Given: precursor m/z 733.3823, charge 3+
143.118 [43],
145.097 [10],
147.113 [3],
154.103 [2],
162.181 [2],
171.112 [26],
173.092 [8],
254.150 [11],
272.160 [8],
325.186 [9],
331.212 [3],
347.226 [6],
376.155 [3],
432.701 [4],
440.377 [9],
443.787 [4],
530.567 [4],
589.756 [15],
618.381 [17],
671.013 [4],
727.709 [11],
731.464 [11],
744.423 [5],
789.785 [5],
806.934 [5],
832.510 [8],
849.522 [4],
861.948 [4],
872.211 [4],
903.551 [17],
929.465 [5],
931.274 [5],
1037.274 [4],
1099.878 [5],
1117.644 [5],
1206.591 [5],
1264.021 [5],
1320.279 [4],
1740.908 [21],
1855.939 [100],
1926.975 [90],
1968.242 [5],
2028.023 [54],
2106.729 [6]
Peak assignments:
147.11: y1+
347.23: y3+
618.38: y6+
731.46: y7+
832.51: y8+
903.55: y9+
1117.64: y11+
1740.91: y17+
1855.94: y18+
1926.98: y19+
2028.02: y20+
171.11: b2+
272.16: b3+
861.95: y17-H2O++
254.15: b3-H2O+
325.19: b4-H2O+
589.76: b12-H2O++
143.12: a2+
727.71: precursor-NH3+++
145.10: int(TA-CO)
173.09: int(TA)
Assignment: GLTADENTAAHDVATLGTISLK
Estimated confidence: 0.99
Mods: none; Chemical formula: C93H156N26O35; Monoisotopic mass: 2197.1226 Da; Precursor mass error: +1.1 ppm; Neutral mass: 2197.125 Da

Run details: Sample organism: Arabidopsis thaliana. Sample conditions: strain: Col-0; extract: anti-YFP co-immunoprecipitate. Digestion was done with trypsin. Instrument | Q Exactive. Peaks come from MaxQuant's processed lists, in which most multiply charged fragments are given as 1+.